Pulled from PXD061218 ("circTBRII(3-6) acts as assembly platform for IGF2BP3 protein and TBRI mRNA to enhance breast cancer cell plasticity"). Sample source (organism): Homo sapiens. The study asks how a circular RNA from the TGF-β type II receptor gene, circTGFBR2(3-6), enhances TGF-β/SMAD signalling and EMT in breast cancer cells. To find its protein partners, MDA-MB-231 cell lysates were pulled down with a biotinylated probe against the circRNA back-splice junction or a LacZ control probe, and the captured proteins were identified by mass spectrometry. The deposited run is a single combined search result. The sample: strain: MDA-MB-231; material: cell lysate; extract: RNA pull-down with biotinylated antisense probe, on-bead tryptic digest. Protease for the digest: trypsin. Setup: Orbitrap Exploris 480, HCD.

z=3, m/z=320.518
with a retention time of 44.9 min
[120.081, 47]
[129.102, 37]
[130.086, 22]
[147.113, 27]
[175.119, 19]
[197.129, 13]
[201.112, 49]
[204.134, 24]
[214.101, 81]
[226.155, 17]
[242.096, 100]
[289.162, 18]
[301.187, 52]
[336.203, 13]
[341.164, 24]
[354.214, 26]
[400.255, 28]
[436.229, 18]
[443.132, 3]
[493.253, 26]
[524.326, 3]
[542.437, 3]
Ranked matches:
#1 KPQLGFNR (0.99)
Mods: none
Backbone bonds with an ion: 6 of 7
Protein: 5'-3' exoribonuclease 2 (XRN2, Q9H0D6)
Taxon: Homo sapiens
Precursor neutral mass: 958.532 Da
Peptide ends: one end was not made by the enzyme
Order not shown by the fragments: K1-P2
Fragment annotation: [(120.081, "immonium F"), (354.214, "b3"), (493.253, "y4"), (175.119, "y1"), (289.162, "y2"), (436.229, "y3"), (226.155, "b2")]